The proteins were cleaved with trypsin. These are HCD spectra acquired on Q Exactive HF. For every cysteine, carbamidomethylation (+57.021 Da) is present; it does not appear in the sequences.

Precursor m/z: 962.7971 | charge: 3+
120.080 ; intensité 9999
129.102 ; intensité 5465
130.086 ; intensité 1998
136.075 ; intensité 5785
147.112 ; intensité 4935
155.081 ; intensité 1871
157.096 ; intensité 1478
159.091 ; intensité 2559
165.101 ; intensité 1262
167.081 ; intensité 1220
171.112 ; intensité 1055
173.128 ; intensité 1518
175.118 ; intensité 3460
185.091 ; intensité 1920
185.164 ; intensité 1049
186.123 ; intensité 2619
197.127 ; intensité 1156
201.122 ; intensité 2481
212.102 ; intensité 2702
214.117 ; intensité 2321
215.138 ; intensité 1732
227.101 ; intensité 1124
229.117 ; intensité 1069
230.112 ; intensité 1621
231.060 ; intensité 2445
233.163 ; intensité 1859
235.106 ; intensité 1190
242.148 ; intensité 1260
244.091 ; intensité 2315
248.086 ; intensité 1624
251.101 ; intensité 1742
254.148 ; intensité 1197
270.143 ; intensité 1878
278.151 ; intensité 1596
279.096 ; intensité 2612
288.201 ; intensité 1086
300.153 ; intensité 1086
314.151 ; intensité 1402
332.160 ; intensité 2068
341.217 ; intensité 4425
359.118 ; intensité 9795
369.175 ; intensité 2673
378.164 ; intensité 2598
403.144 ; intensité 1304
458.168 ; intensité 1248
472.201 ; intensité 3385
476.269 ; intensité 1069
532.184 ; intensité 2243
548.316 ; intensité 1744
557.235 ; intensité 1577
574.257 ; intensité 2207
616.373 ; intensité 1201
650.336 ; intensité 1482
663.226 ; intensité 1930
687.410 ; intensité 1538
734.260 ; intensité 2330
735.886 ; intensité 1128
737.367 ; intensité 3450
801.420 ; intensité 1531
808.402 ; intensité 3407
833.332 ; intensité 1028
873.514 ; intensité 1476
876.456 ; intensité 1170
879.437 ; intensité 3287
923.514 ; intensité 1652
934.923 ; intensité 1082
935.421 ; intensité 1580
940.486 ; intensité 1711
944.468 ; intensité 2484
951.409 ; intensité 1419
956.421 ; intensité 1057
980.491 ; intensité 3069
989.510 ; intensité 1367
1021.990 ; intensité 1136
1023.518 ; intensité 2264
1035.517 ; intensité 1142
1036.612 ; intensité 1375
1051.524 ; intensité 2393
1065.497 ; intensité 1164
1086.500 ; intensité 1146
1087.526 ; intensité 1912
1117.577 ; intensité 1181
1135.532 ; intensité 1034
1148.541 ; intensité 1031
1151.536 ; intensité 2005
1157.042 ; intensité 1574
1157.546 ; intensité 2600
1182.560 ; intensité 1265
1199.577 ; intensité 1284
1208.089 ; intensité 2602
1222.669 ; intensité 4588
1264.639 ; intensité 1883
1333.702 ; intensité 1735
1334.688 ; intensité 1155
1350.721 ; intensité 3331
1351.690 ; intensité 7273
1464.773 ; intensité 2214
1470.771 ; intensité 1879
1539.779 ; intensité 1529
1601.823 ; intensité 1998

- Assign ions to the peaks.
  m/z 120.080: F immonium
m/z 175.118: y1
m/z 231.060: b2
m/z 341.217: int. LQV
m/z 359.118: b3
m/z 472.201: b4
m/z 616.373: y5
m/z 687.410: y6
m/z 801.420: y14²⁺
m/z 873.514: y8
m/z 1117.577: y10
m/z 1151.536: y20²⁺
m/z 1199.577: y21-NH3²⁺
m/z 1208.089: y21²⁺
m/z 1264.639: y11
m/z 1351.690: y12
m/z 1464.773: y13
m/z 1601.823: y14

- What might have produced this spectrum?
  {"DDQILEENDNVHISFEDSVATLQVR": "secure"}